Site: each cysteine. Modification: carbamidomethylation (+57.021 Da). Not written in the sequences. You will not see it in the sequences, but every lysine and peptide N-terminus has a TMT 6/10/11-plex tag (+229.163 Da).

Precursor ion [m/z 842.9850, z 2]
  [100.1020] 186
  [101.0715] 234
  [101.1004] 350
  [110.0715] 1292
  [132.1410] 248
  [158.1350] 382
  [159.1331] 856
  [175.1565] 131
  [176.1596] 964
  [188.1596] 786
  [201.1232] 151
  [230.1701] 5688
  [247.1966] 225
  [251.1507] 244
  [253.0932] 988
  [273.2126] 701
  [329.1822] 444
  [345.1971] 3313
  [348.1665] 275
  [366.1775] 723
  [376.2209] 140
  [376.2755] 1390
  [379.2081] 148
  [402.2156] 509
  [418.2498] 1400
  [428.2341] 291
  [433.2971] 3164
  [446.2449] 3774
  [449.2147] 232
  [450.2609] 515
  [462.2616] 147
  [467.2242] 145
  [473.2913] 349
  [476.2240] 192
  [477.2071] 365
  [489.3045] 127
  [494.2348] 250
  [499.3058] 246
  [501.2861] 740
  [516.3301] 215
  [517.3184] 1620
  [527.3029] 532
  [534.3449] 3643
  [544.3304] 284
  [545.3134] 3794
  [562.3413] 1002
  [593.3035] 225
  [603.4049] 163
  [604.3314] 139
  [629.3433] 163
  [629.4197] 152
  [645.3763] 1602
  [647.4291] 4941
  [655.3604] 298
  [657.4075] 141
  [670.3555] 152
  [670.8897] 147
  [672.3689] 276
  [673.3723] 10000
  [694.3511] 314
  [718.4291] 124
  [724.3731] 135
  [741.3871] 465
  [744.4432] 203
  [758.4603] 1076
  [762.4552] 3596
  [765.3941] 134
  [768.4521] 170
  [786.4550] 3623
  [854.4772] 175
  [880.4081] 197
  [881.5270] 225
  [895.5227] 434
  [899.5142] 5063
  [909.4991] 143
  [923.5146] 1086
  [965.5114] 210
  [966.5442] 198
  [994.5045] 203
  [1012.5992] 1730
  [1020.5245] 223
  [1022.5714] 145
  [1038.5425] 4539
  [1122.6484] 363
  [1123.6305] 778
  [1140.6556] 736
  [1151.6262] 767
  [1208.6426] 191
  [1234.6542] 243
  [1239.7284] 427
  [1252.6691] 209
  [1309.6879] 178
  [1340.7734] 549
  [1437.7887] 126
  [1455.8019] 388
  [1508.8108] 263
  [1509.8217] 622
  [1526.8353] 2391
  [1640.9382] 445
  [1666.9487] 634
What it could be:
1) DTVQIHDITGK (0.99)
Mods: only the fixed ones | Bonds covered: 10 of 10 | Source protein: Fibrinogen gamma chain (FGG, P02679) | Position in protein: 167-177 | Protein's organism: Homo sapiens
Labelled peaks: 101.0715 is imm Q, 110.0715 is imm H, 201.1232 is internal TV, 230.1701 is intact tag, 251.1507 is internal IH, 253.0932 is internal HD, 329.1822 is internal TVQ, 345.1971 is b1, 366.1775 is internal IHD, 376.2755 is y1, 379.2081 is internal QIH, 418.2498 is a2, 428.2341 is b2-H2O, 433.2971 is y2, 446.2449 is b2, 450.2609 is y6²⁺, 462.2616 is b6²⁺, 467.2242 is internal HDIT, 494.2348 is internal QIHD, 516.3301 is y3-H2O, 517.3184 is a3, 527.3029 is b3-H2O, 534.3449 is y3, 545.3134 is b3, 629.4197 is y4-H2O, 645.3763 is a4, 647.4291 is y4, 670.8897 is y10²⁺, 673.3723 is b4, 744.4432 is y5-H2O, 758.4603 is a5, 762.4552 is y5, 768.4521 is b5-H2O, 786.4550 is b5, 895.5227 is a6, 899.5142 is y6, 923.5146 is b6, 1012.5992 is y7, 1020.5245 is b7-H2O, 1038.5425 is b7, 1122.6484 is y8-H2O, 1123.6305 is y8-NH3, 1140.6556 is y8, 1151.6262 is b8, 1234.6542 is b9-H2O, 1239.7284 is y9, 1252.6691 is b9, 1309.6879 is b10, 1340.7734 is y10

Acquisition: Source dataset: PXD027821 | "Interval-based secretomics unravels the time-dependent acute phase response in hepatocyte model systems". The biological material was derived from Homo sapiens. Experimental condition: material: secretome (cell culture supernatant). Peptides were produced with trypsin as the protease. MS instrument: Q Exactive.